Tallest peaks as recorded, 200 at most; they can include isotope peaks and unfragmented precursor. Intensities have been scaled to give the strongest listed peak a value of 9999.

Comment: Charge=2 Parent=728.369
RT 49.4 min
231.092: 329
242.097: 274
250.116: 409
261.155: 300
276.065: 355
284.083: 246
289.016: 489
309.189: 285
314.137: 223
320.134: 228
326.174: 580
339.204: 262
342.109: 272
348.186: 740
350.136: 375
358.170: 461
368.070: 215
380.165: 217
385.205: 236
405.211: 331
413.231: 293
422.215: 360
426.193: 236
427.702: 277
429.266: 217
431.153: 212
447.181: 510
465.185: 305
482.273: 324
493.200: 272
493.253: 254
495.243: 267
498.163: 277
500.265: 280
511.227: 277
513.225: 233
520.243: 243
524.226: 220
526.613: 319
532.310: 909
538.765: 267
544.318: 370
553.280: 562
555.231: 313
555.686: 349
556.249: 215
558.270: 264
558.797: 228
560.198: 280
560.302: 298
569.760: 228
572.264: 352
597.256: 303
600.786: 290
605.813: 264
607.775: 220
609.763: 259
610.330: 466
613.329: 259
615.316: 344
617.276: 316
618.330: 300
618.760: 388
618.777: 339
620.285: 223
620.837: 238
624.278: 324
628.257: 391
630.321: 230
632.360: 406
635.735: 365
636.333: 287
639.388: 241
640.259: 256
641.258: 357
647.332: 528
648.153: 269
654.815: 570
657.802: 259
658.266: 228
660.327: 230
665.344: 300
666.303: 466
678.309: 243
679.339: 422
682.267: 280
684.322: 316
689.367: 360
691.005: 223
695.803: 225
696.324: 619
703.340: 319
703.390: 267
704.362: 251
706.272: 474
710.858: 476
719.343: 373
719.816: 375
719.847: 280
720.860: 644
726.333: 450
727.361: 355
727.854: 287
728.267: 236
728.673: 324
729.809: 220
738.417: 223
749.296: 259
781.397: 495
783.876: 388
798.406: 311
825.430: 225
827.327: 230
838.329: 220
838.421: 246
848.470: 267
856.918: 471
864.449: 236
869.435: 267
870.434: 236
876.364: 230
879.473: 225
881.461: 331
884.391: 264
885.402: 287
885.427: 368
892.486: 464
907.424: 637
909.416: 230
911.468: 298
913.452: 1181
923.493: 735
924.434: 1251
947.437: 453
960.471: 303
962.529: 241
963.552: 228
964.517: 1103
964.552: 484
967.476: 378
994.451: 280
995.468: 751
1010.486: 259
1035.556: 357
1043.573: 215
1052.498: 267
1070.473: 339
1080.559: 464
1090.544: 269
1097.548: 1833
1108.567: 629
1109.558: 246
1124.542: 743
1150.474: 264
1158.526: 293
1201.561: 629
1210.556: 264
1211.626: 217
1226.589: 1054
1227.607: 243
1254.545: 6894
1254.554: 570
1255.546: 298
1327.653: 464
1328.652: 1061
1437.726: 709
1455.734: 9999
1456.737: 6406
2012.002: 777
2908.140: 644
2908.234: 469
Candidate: KTESSYLDAISNK [almost certain]
Monoisotopic mass: 1454.7253 Da
Explained intensity: 33%
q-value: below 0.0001
Protein match: Stress response protein ish1 (ish1, Q9Y7X6)
Organism: Schizosaccharomyces pombe
Measured neutral mass: 1454.723 Da
Order not fixed by the main ion series: N12-K13
Identified fragments:
- 1455.734: precursor
- 1456.737: precursor isotope
- 1097.548: y10
- 924.434: b8
- 1226.589: y11
- 532.310: y5
- 995.468: b9
- 348.186: y3
- 923.493: y8
- 1108.567: b10
- 696.324: b6
- 647.332: y6
- 1080.559: a10
- 1327.653: y12
- 967.476: a9
- 405.211: b7^2
- 261.155: y2
- 1090.544: b10-18
- 678.309: b6-18
- 630.321: y6-17

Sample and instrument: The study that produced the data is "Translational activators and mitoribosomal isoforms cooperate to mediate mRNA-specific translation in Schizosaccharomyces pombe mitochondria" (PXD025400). Organism of origin: Schizosaccharomyces pombe 927. Protein cleavage by trypsin. Spectrometer: timsTOF Pro.